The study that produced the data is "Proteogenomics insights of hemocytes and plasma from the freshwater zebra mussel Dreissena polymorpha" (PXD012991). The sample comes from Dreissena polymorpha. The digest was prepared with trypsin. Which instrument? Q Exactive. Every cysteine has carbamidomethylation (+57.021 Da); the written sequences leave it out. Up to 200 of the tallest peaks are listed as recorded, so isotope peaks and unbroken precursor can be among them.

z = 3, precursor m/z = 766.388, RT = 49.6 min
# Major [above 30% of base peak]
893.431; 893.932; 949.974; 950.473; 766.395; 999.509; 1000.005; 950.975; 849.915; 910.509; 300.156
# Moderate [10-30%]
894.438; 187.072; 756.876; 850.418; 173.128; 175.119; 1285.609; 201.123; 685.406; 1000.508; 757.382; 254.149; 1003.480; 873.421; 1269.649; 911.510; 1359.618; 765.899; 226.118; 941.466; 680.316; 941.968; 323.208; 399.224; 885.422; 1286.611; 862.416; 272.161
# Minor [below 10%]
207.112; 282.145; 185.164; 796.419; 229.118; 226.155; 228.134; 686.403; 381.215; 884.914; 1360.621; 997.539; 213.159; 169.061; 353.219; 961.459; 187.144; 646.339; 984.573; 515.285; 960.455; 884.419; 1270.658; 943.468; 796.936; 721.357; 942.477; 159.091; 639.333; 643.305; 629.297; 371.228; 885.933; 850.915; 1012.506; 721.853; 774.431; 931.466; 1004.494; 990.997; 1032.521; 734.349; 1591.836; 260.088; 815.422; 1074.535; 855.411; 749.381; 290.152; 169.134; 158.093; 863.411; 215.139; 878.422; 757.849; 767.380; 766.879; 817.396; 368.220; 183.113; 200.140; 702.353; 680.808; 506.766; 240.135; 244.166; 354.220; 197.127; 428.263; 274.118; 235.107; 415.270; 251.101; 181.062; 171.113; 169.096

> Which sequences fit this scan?
EGIVLSWARPGQGGYSHVNNR
Match probability: 99%
Other possibilities: nothing close

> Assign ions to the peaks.
  175.12 y1+
  639.33 y5+
  1003.48 y9+
  1285.61 y12+
  643.31 y12++
  721.36 y13++
  756.88 y14++
  849.92 y15++
  893.43 y16++
  949.97 y17++
  999.51 y18++
  187.07 b2+
  300.16 b3+
  399.22 b4+
  158.09 y1-NH3+
  884.42 y16-H2O++
  884.91 y16-NH3++
  941.47 y17-NH3++
  991.00 y18-NH3++
  169.06 b2-H2O+
  282.15 b3-H2O+
  381.22 b4-H2O+
  272.16 a3+
  371.23 a4+
  766.40 prec+++
  171.11 GI internal
  173.13 LS-CO internal
  183.11 LS-H2O internal
  185.16 IV-CO internal
  201.12 LS internal
  213.16 IV internal
  251.10 YS internal
  274.12 SW internal
  159.09 W immonium
  721.85 y13++ iso1
  757.38 y14++ iso1
  850.42 y15++ iso1
  850.92 y15++ iso2
  885.42 y16-NH3++ iso1
  893.93 y16++ iso1
  894.44 y16++ iso2
  941.97 y17-NH3++ iso1
  942.48 y17-NH3++ iso2
  950.47 y17++ iso1
  950.98 y17++ iso2
  1000.01 y18++ iso1
  1000.51 y18++ iso2
  1286.61 y12+ iso1

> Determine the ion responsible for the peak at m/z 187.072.
The peak at m/z 187.072 is the ion b2+, which here means the first 2 residues (EG), charge 1+.

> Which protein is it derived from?
Uncharacterized protein (DPMN_107829, A0A9D4K7L8), residues 190 to 210 (shared; other genes: 1).